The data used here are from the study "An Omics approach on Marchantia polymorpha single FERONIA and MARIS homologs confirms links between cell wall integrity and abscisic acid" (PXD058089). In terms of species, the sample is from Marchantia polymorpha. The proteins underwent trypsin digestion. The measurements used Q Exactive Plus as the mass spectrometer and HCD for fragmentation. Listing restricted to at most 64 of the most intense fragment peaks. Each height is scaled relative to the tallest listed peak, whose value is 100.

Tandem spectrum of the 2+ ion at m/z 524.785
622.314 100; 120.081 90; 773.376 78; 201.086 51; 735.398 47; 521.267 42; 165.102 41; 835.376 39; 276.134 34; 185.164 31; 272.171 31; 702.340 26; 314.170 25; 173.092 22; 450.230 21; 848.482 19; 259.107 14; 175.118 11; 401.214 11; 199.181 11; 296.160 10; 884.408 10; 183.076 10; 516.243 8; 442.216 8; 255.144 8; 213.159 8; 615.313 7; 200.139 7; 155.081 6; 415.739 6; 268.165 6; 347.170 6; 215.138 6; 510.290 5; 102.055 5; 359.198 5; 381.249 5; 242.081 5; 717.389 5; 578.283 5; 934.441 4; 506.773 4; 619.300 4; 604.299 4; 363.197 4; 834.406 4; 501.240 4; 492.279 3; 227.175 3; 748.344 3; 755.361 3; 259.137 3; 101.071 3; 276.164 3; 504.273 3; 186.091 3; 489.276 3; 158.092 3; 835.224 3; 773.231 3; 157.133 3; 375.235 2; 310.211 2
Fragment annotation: {"175.118": "y1", "276.164": "y2", "363.197": "y3", "450.230": "y4", "521.267": "y5", "622.314": "y6", "735.398": "y7", "848.482": "y8", "201.086": "b2", "314.170": "b3", "158.092": "y1-NH3", "259.137": "y2-NH3", "604.299": "y6-H2O", "717.389": "y7-H2O", "359.198": "y7-H2O²⁺", "415.739": "y8-H2O²⁺", "183.076": "b2-H2O", "296.160": "b3-H2O", "510.290": "b5-H2O", "102.055": "a1", "173.092": "a2", "199.181": "int LL-CO", "215.138": "int LT", "227.175": "int LL"}
Possible peptides:
- EALLTASSTR 0.99
Elemental formula: C43H77N13O17
Calculated mass: 1047.5560 Da
Backbone bonds with an ion: 8 of 9
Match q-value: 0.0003
Precursor neutral mass: 1047.555 Da
Order not shown by the fragments: E1-A2
Probable second peptide in the scan: FQASVDEPR (2+, m/z 524.76): y2 272.171, b2 276.134, b3 347.170, y3 401.214, y4 516.243, y6 702.340, y7 773.376